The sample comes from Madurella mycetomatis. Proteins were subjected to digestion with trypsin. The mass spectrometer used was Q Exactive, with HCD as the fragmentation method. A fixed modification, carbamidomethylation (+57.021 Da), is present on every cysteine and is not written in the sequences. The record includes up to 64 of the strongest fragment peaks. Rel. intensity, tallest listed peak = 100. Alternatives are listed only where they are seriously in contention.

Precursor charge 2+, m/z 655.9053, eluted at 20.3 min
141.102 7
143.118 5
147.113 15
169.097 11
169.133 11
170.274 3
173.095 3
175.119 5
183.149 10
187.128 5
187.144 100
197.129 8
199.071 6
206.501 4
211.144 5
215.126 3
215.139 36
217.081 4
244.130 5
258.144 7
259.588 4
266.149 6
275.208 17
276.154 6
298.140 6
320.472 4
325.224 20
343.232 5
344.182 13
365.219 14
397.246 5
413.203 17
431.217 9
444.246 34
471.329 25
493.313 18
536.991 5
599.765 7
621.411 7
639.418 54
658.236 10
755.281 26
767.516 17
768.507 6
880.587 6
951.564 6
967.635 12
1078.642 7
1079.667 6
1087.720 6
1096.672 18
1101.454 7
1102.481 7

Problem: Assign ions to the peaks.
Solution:
ion	m/z
internal PA-CO	141.102
y1	147.113
internal PA	169.097
a2	187.144
b2-H2O	197.129
internal ES-H2O	199.071
b2	215.139
internal ES	217.081
internal PAP	266.149
y2	275.208
internal PVK	325.224
b3	344.182
internal PAPV	365.219
b4-H2O	413.203
b4	431.217
y4	471.329
internal PAPVK	493.313
y6	639.418
y7	767.516
y9	967.635
y10	1096.672

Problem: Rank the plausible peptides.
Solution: TLESLKPAPVKK
Estimated confidence: 0.99

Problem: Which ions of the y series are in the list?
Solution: y1, y2, y4, y6, y7, y9 and y10.

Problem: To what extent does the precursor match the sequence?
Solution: Calculation gives m/z 655.9057, hence an error of -0.7 ppm.

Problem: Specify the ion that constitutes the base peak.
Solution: The peak at m/z 187.144 is assigned to a2, which represents the first 2 residues (TL), charge 1+, minus CO.